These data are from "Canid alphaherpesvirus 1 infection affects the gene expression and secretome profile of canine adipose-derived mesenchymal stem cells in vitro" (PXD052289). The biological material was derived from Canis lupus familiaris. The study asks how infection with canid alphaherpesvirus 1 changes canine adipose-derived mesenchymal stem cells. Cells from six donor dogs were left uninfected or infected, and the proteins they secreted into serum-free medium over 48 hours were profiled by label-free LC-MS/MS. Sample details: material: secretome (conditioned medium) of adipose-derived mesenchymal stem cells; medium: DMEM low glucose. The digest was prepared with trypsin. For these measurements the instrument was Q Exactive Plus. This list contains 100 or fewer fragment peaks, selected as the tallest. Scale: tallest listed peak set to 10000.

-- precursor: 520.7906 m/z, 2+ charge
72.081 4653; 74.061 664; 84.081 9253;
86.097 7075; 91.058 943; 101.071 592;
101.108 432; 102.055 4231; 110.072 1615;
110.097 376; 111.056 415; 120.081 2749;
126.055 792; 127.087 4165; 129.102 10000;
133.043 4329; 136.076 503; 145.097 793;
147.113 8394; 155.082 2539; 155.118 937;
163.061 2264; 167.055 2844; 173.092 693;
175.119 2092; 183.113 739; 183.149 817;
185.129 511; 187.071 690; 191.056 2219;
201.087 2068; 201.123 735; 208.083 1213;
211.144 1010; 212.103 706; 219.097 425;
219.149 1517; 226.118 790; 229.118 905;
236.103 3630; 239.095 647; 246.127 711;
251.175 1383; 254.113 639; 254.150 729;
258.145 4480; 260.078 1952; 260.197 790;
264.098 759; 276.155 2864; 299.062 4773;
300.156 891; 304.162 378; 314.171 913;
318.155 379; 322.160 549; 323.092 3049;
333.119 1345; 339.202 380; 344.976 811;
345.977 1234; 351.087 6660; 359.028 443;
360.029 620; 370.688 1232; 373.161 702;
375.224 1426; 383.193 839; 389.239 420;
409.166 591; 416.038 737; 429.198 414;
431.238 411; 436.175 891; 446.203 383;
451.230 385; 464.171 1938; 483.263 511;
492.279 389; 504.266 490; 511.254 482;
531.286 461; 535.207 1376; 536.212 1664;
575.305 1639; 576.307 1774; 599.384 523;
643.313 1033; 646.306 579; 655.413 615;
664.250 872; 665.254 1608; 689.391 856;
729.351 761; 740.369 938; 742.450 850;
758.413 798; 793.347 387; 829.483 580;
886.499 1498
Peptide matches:
* GPGSSGPQILK (0.99)
Intensity explained: 30% | Backbone bonds with an ion: 7 of 10 | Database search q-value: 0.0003
Assigned peaks:
84.081: immonium K-NH3
86.097: immonium L/I
101.071: immonium Q
101.108: immonium K
127.087: a2
129.102: y1-H2O
147.113: y1
155.082: b2
212.103: b3
260.197: y2
492.279: y10 2+
655.413: y6
742.450: y7
829.483: y8
886.499: y9